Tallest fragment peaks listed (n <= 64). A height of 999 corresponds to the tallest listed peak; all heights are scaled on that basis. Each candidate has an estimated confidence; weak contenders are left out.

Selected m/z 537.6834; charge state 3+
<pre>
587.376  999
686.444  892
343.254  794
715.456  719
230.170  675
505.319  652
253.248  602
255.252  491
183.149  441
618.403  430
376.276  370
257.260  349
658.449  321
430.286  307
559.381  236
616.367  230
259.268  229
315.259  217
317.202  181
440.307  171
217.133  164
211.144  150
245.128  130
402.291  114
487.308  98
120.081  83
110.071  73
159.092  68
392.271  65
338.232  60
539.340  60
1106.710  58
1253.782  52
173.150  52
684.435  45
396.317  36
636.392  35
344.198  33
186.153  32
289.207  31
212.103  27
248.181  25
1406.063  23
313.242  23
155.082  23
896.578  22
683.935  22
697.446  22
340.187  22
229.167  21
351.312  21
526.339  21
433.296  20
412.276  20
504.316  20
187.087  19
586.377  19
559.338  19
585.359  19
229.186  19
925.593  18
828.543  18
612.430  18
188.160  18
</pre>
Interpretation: [TMT6plex]-LPFVPLPLEK[TMT6plex] (prob. 0.99)
PTMs: a TMT 6/10/11-plex tag on the N-terminus and a TMT 6/10/11-plex tag on K10
Molecular formula: C74[13C]8H133N13[15N]2O17
Calculated mass: 1610.0213 Da
Error: +4.4 ppm
Explained intensity: 69%
Bond coverage: 9 of 9
Protein: 4-hydroxy-tetrahydrodipicolinate synthase (KIW84_033796, A0A9D4Y2C1)
Taxon: Pisum sativum
Explained peaks: 587.376 is b3, 686.444 is b4, 343.254 is b1, 715.456 is y4, 230.170 is cleaved tag, 505.319 is y2, 183.149 is int PL-CO, 618.403 is y3, 376.276 is y1, 658.449 is a4, 559.381 is a3, 315.259 is a1, 440.307 is b2, 217.133 is int PF-CO, 211.144 is int PL, 245.128 is int PF, 487.308 is y2-H2O, 120.081 is imm(F), 1106.710 is b8, 344.198 is int PFV, 896.578 is b6, 697.446 is y4-H2O, 340.187 is int PLE, 504.316 is y7-NH3^2, 925.593 is y6, 828.543 is y5

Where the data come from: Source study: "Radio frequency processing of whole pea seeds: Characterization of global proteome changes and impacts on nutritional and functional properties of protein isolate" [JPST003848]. Taxonomy: Lathyrus oleraceus subsp. oleraceus. Sample conditions: material: seed protein isolate. Proteins were cut into peptides with trypsin. MS/MS acquired on Q Exactive.